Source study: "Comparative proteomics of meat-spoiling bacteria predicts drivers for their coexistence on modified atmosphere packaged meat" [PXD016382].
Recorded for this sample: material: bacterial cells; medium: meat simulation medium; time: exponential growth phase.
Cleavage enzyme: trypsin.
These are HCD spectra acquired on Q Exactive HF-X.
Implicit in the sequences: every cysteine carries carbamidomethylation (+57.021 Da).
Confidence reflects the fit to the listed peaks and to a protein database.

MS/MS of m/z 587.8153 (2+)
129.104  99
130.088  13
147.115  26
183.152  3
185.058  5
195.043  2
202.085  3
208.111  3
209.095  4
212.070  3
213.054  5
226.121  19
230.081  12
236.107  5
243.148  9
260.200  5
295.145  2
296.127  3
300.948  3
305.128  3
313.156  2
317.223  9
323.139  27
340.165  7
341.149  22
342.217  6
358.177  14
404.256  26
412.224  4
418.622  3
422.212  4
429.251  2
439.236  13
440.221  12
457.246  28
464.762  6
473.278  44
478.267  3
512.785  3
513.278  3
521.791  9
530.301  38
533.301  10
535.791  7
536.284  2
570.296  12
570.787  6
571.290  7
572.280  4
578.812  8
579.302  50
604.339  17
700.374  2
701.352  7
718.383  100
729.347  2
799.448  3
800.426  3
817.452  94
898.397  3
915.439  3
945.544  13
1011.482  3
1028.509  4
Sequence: DNKVNAESGLK, 0.99
Calculated monoisotopic mass: 1173.5990 Da | Precursor mass error: +14.5 ppm | Explained intensity: 85% | Cleavages seen: 10 of 10 | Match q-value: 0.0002 | Precursor neutral mass: 1173.616 Da | Stretches of unproven order: none
Matched peaks:
129.104  y(1)-H2O+
130.088  y(1)-NH3+
147.115  y(1)+
202.085  a(2)+
212.070  b(2)-H2O+
213.054  b(2)-NH3+
230.081  b(2)+
243.148  int(NK)
260.200  y(2)+
313.156  b(6)-NH3++
317.223  y(3)+
340.165  b(3)-H2O+
341.149  b(3)-NH3+
342.217  int(NKV)
358.177  b(3)+
404.256  y(4)+
429.251  a(4)+
439.236  b(4)-H2O+
440.221  b(4)-NH3+
457.246  b(4)+
464.762  y(9)-NH3++
473.278  y(9)++
521.791  y(10)-NH3++
530.301  y(10)++
533.301  y(5)+
571.290  b(5)+
578.812  parent-H2O++
579.302  parent-NH3++
604.339  y(6)+
700.374  y(7)-H2O+
701.352  y(7)-NH3+
718.383  y(7)+
799.448  y(8)-H2O+
800.426  y(8)-NH3+
817.452  y(8)+
898.397  b(9)-NH3+
945.544  y(9)+
1011.482  b(10)-NH3+
1028.509  b(10)+